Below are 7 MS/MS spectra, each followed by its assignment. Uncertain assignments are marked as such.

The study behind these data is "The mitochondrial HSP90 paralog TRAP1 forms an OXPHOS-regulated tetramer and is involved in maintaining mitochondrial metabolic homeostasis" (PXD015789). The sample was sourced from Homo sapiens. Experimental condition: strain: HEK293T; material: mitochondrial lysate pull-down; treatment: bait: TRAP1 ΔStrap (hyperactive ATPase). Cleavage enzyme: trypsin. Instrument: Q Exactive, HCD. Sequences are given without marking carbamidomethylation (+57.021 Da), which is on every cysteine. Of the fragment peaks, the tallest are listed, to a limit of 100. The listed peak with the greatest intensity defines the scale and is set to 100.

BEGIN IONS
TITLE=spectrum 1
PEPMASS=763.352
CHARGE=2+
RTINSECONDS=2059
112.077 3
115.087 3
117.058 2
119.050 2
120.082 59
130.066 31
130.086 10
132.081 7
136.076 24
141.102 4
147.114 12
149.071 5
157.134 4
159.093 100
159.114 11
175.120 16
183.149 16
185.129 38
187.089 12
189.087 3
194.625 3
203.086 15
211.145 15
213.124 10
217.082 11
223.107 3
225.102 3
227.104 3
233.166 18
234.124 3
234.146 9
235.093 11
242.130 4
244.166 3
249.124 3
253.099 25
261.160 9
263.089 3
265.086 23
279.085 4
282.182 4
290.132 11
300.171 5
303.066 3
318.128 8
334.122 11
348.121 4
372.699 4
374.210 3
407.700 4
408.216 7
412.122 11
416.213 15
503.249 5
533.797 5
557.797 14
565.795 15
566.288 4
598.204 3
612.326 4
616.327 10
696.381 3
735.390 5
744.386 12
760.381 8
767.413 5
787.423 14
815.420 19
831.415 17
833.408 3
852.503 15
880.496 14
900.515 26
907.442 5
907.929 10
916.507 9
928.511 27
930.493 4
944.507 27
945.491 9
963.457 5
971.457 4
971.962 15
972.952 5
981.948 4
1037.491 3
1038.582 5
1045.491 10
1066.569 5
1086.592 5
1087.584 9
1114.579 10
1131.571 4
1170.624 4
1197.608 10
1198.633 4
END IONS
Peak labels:
m/z 265.086: y2
m/z 412.122: y3
m/z 598.204: y4
m/z 616.327: b5
m/z 744.386: b6
m/z 372.699: b6^2
m/z 815.420: b7
m/z 408.216: b7^2
m/z 928.511: b8
m/z 1114.579: b9
m/z 557.797: b9^2
m/z 348.121: y3-CH4SO
m/z 900.515: a8
m/z 1086.592: a9
m/z 159.093: imm. W
First choice: RMNTLQAIWM[Oxidation]MD
Estimated probability: 98%
Alternative assignments: n/a
Formula: C64H104N18O19S3
Backbone bonds with an ion: 6 of 11

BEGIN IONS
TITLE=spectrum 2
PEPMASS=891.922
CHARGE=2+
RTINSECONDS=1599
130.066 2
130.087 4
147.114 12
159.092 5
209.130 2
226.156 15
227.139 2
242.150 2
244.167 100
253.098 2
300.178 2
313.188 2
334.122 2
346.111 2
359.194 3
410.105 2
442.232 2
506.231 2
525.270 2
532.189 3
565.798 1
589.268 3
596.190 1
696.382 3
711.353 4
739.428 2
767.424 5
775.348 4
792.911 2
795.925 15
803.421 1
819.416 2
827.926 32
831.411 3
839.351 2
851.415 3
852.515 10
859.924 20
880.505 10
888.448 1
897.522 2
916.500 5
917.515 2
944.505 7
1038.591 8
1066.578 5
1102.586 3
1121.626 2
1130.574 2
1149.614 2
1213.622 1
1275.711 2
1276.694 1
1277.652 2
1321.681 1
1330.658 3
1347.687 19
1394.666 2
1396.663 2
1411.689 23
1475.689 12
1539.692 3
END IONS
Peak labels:
m/z 147.114: y1
m/z 244.167: y2
m/z 359.194: y3
m/z 839.351: y6
m/z 831.411: b7
m/z 944.505: b8
m/z 1130.574: b9
m/z 565.798: b9^2
m/z 1539.692: b12
m/z 130.087: y1-NH3
m/z 226.156: y2-H2O
m/z 227.139: y2-NH3
m/z 696.382: b6-CH4SO
m/z 767.424: b7-CH4SO
m/z 880.505: b8-CH4SO
m/z 1066.578: b9-CH4SO
m/z 1475.689: b12-CH4SO
m/z 803.421: a7
m/z 1102.586: a9
m/z 859.924: precursor-CH4SO^2
m/z 313.188: internal-LQA
m/z 410.105: internal-M[Dioxidation]MD
m/z 596.190: internal-WM[Dioxidation]MD
m/z 159.092: imm. W
First choice: RM[Oxidation]NTLQAIWM[Dioxidation]MDPK
Estimated probability: 20%
Alternative assignments: RM[Oxidation]NTLQAIWMM[Dioxidation]DPK - 20%
Positional isomers that this scan does not fully resolve.

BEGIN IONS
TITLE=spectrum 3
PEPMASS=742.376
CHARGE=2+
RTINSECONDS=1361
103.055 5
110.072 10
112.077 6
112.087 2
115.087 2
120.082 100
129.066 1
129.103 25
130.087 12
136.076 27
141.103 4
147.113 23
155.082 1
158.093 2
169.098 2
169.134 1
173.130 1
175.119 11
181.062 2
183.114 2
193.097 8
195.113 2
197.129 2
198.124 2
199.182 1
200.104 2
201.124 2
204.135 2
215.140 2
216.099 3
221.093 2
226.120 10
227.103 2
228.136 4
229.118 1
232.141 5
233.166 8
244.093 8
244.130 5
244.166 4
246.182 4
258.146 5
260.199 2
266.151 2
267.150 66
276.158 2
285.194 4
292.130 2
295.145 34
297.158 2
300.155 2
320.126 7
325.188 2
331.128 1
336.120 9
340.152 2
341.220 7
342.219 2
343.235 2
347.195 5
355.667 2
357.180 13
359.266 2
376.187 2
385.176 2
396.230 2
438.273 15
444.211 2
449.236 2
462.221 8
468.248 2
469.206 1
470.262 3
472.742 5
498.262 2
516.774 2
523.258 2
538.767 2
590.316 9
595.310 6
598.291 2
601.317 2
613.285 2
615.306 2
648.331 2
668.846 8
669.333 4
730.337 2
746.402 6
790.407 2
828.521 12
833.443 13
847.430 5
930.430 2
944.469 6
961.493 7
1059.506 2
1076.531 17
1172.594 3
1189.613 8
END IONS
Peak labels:
m/z 147.113: y1
m/z 276.158: y2
m/z 347.195: y3
m/z 462.221: y4
m/z 590.316: y5
m/z 746.402: y6
m/z 833.443: y7
m/z 961.493: y8
m/z 1076.531: y9
m/z 538.767: y9^2
m/z 1189.613: y10
m/z 595.310: y10^2
m/z 668.846: y11^2
m/z 295.145: b2
m/z 523.258: b4
m/z 669.333: b11^2
m/z 129.103: y1-H2O
m/z 130.087: y1-NH3
m/z 258.146: y2-H2O
m/z 444.211: y4-H2O
m/z 944.469: y8-NH3
m/z 472.742: y8-NH3^2
m/z 1059.506: y9-NH3
m/z 1172.594: y10-NH3
m/z 267.150: a2
m/z 201.124: internal-ID-CO
m/z 216.099: internal-QS
m/z 226.120: internal-SK[Formyl]-H2O
m/z 229.118: internal-ID
m/z 244.093: internal-DQ
m/z 244.130: internal-SK[Formyl]
m/z 285.194: internal-K[Formyl]K
m/z 331.128: internal-DQS
m/z 357.180: internal-IDQ
m/z 376.187: internal-FID
m/z 120.082: imm. F
First choice: FFIDQSK[Formyl]KDAEK
Estimated probability: 85%
Alternative assignments: n/a
Formula: C67H102N16O22
Backbone bonds with an ion: 11 of 11

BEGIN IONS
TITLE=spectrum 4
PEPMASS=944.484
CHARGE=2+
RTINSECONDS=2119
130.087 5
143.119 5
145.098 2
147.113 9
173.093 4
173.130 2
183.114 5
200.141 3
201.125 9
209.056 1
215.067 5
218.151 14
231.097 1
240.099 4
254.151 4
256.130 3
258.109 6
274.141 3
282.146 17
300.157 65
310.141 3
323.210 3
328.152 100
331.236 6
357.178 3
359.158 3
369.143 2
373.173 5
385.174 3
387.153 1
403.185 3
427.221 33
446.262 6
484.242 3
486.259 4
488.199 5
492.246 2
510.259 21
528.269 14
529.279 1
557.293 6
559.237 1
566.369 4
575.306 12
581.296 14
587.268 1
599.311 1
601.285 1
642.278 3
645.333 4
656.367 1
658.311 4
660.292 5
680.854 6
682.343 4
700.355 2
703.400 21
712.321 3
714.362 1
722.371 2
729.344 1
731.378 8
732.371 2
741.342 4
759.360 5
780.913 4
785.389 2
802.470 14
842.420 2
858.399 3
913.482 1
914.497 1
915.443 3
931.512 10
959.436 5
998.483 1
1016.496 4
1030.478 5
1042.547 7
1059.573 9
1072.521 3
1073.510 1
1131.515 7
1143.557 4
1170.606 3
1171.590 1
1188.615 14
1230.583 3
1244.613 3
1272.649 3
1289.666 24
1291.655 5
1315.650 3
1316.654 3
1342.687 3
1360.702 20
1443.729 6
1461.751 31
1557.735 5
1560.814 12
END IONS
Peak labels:
m/z 147.113: y1
m/z 218.151: y2
m/z 331.236: y3
m/z 446.262: y4
m/z 575.306: y5
m/z 703.400: y6
m/z 802.470: y7
m/z 931.512: y8
m/z 1059.573: y9
m/z 1188.615: y10
m/z 1289.666: y11
m/z 645.333: y11^2
m/z 1360.702: y12
m/z 680.854: y12^2
m/z 1461.751: y13
m/z 731.378: y13^2
m/z 1560.814: y14
m/z 780.913: y14^2
m/z 215.067: b2
m/z 328.152: b3
m/z 427.221: b4
m/z 528.269: b5
m/z 599.311: b6
m/z 700.355: b7
m/z 1557.735: b14
m/z 130.087: y1-NH3
m/z 200.141: y2-H2O
m/z 201.125: y2-NH3
m/z 557.293: y5-H2O
m/z 1042.547: y9-NH3
m/z 1170.606: y10-H2O
m/z 1171.590: y10-NH3
m/z 1342.687: y12-H2O
m/z 1443.729: y13-H2O
m/z 722.371: y13-H2O^2
m/z 310.141: b3-H2O
m/z 510.259: b5-H2O
m/z 581.296: b6-H2O
m/z 682.343: b7-H2O
m/z 300.157: a3
m/z 145.098: internal-TA-CO
m/z 173.093: internal-TA
m/z 231.097: internal-TE
m/z 240.099: internal-EQ-H2O
m/z 256.130: internal-TAT-H2O
m/z 258.109: internal-EQ
m/z 274.141: internal-TAT
m/z 357.178: internal-QEV
m/z 359.158: internal-TEQ
m/z 369.143: internal-EQE-H2O
m/z 373.173: internal-KED
m/z 387.153: internal-EQE
m/z 403.185: internal-TATE
m/z 486.259: internal-EVKE
m/z 488.199: internal-TEQE
First choice: [Formyl]-EGIVTATEQEVKEDIAK
Estimated probability: 90%
Alternative assignments: n/a
Formula: C80H134N20O32
Backbone bonds with an ion: 15 of 16

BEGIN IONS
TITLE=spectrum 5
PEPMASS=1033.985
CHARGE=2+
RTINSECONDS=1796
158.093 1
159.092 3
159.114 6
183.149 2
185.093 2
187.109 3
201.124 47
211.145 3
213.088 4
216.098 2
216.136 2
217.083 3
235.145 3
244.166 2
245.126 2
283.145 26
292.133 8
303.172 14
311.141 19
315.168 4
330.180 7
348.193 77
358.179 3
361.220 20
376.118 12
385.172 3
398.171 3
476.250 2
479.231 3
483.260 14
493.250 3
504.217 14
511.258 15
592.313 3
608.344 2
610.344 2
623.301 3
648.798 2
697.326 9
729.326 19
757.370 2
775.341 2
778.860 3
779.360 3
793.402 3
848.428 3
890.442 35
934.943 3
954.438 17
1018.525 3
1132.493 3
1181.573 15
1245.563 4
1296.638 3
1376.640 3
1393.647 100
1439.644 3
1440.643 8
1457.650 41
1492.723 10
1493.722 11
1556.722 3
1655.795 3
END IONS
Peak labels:
m/z 361.220: y3
m/z 476.250: y4
m/z 954.438: y8
m/z 1245.563: y10
m/z 1457.650: y12
m/z 729.326: y12^2
m/z 1556.722: y13
m/z 778.860: y13^2
m/z 201.124: b2
m/z 348.193: b3
m/z 511.258: b4
m/z 158.093: y1-NH3
m/z 245.126: y2-NH3
m/z 890.442: y8-CH4SO
m/z 1181.573: y10-CH4SO
m/z 1393.647: y12-CH4SO
m/z 1439.644: y12-H2O
m/z 697.326: y12-CH4SO^2
m/z 1492.723: y13-CH4SO
m/z 330.180: b3-H2O
m/z 493.250: b4-H2O
m/z 592.313: b5-H2O
m/z 483.260: a4
m/z 159.114: internal-VS-CO
m/z 185.093: internal-PS
m/z 187.109: internal-VS
m/z 213.088: internal-PD
m/z 283.145: internal-FY-CO
m/z 292.133: internal-M[Dioxidation]K
m/z 311.141: internal-FY
m/z 376.118: internal-PDM[Dioxidation]
m/z 504.217: internal-PDM[Dioxidation]K
m/z 779.360: y13^2+i
m/z 1493.722: y13-CH4SO+i
First choice: SIFYVPDM[Dioxidation]KPSM[Oxidation]FDVSR
Estimated probability: 85%
Alternative assignments: n/a
Formula: C92H139N21O29S2
Backbone bonds with an ion: 8 of 16

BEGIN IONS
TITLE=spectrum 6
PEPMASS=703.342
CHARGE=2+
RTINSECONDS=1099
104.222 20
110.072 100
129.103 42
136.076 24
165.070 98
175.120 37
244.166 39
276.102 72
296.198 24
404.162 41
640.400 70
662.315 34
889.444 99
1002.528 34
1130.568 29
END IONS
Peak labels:
m/z 175.120: y1
m/z 662.315: y5
m/z 889.444: y7
m/z 1002.528: y8
m/z 276.102: b2
m/z 404.162: b3
First choice: M[Oxidation]QQLAK[Formyl]TQEER
Estimated probability: 80%
Alternative assignments: n/a

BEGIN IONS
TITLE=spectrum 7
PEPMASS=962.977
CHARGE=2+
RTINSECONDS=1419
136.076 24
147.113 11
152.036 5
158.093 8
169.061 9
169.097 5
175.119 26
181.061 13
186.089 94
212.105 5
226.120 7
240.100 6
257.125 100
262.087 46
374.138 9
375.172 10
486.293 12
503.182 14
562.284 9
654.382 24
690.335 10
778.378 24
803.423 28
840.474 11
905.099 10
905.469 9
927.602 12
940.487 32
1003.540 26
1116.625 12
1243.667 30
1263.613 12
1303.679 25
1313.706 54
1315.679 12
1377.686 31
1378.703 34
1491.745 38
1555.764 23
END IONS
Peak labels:
m/z 147.113: y1
m/z 562.284: y5
m/z 803.423: y7
m/z 940.487: y8
m/z 778.378: y13^2
m/z 186.089: b2
m/z 257.125: b3
m/z 1491.745: y13-CH4SO
m/z 169.061: b2-NH3
m/z 240.100: b3-NH3
m/z 158.093: a2
m/z 374.138: internal-PEM[Oxidation]
m/z 503.182: internal-PEM[Oxidation]E
First choice: GQALPEM[Oxidation]EIHLQTNAEK
Estimated probability: 95%
Alternative assignments: n/a
Formula: C81H133N23O29S
Backbone bonds with an ion: 7 of 16